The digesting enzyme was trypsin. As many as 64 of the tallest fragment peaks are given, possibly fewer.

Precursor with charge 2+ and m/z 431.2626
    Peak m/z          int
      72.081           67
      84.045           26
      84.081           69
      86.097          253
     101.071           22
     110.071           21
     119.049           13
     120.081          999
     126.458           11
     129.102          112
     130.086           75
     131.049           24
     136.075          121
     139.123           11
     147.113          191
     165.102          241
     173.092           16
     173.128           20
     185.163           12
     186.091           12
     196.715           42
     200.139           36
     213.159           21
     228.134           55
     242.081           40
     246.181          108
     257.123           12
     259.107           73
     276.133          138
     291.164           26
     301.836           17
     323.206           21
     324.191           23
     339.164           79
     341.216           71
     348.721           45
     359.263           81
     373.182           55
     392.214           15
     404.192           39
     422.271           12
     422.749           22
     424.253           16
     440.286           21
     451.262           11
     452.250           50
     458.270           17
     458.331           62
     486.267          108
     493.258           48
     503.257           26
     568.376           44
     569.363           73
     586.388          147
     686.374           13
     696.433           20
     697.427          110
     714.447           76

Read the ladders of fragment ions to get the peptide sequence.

In neutral form, the 2+ precursor at m/z 431.2626 has a mass of 860.511 Da.

The y-ion series, read from the C-terminus, with a start of 19.018 (water plus a proton):
y1 147.113: +128.095 = K
y2 246.181: +99.068 = V
y3 359.263: +113.082 = L/I
y4 458.331: +99.068 = V
y5 586.388: +128.057 = Q
y6 714.447: +128.059 = Q
Taking the last y ion from MH+ leaves 147.07 = F

b ladder from the N-terminus, baseline proton = 1.007:
b2 276.133: +275.126 = a gap that fits F + Q, or K + M(+15.99) (order open)
b3 404.192: +128.059 = Q
b4 503.257: +99.065 = V
Mass difference, last b ion to MH+ minus H2O: 340.25 = residues left unassigned

The spectrum matches FQQVLVK, whose calculated mass is 860.512 Da. The masses do not tell L from I, so that choice is not read from the ladders.

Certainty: 99%
Fragment assignments: 72.081 V immonium; 84.045 Q-NH3 immonium; 84.081 K-NH3 immonium; 86.097 L/I immonium; 101.071 Q immonium; 120.081 F immonium; 129.102 y1-H2O; 130.086 y1-NH3; 147.113 y1; 185.163 internal-VL-CO; 200.139 internal-QV-CO; 213.159 internal-VL; 228.134 internal-QV; 246.181 y2; 257.123 internal-QQ; 259.107 b2-NH3; 276.133 b2; 341.216 internal-QVL; 359.263 y3; 404.192 b3; 422.749 p-NH3²⁺; 440.286 internal-QVLV; 458.331 y4; 503.257 b4; 569.363 y5-NH3; 586.388 y5; 697.427 y6-NH3; 714.447 y6